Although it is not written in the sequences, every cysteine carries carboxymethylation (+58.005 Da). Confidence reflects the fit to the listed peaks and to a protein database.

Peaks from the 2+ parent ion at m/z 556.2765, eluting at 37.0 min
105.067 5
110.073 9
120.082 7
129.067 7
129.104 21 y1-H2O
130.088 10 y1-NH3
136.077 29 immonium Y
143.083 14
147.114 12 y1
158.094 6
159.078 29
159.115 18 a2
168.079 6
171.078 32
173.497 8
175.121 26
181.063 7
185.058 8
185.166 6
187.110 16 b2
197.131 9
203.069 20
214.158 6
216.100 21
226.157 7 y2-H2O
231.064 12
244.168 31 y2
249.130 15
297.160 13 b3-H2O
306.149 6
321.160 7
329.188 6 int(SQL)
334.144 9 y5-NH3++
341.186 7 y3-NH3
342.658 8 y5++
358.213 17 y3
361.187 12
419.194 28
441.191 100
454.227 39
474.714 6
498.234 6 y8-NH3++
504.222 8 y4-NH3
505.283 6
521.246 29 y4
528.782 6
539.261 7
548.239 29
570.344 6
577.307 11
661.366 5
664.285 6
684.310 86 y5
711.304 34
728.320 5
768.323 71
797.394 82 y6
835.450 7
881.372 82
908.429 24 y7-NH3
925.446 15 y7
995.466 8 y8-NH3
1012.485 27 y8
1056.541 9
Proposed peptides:
- VSQLYM[+31.9898]NPK	0.90
PTMs: dioxidation on M6 | Molecular formula: C48H78N12O16S | Calculated monoisotopic mass: 1110.5379 Da | Precursor mass error: +0.5 ppm | Explained intensity: 40% | Neutral mass: 1110.538 Da

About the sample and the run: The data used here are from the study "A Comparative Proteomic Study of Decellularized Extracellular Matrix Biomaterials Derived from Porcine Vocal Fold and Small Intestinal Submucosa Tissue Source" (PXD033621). Biological source: Sus scrofa. The study compares the proteomes of decellularized extracellular matrix (dECM) biomaterials from two porcine tissue sources. Native vocal fold tissue, vocal fold dECM, and a commercial small intestinal submucosa dECM were each analysed in six runs. Experimental condition: material: small intestinal submucosa; treatment: decellularized (commercial). Digestion of the proteins employed trypsin. Analysis was carried out on Orbitrap Fusion.